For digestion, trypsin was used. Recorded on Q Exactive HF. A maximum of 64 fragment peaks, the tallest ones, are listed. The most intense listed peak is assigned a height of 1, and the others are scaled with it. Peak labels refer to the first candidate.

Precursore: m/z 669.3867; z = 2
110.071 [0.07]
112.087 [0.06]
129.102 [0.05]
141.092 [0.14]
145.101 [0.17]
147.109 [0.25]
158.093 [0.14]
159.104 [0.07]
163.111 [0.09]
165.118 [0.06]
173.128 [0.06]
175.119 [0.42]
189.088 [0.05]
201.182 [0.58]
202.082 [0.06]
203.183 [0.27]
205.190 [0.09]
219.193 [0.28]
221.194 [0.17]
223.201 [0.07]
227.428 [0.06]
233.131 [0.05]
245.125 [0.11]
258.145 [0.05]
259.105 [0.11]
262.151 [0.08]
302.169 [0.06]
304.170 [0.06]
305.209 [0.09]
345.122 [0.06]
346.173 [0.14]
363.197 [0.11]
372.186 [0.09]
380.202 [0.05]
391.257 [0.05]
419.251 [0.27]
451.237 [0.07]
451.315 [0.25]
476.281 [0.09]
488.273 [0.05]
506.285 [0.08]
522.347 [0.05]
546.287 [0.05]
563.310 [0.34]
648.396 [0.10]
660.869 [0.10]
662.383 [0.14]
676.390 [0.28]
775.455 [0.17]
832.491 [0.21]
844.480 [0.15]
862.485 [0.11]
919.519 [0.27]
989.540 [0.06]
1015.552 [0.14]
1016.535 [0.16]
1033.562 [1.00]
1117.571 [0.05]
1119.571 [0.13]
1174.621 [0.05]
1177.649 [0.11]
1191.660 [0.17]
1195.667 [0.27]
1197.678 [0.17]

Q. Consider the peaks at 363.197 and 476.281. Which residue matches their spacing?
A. Delta = 113.084; match: leucine or isoleucine (L/I) (residue mass 113.084).

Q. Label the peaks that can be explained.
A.
y_1 175.119
y_2 262.151
y_3 363.197
y_4 476.281
y_6 662.383
y_8 832.491
y_9 919.519
b_1 419.251
b_2 506.285
b_3 563.310
b_4 676.390
b_5 775.455
b_6 862.485
y_1-NH3 158.093
y_2-NH3 245.125
y_3-NH3 346.173
b_2-H2O 488.273
b_3-NH3 546.287
b_6-H2O 844.480
a_1 391.257
a_4 648.396
prec-NH3 2+ 660.869
int SGL 258.145
int SIT 302.169
imm R-NH3 112.087
intact tag 305.209

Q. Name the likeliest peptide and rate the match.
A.
- [iTRAQ8plex]-NSGLVSITSR [99%]

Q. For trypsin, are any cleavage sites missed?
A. No, none.

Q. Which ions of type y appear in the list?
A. y1, y2, y3, y4, y6, y8 and y9.

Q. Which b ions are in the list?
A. b1, b2, b3, b4, b5 and b6.

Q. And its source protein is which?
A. Nuclear pore complex protein Nup133 (NUP133, A0A452G6M0), residues 467 to 476 (not unique: other genes encoding it, 3).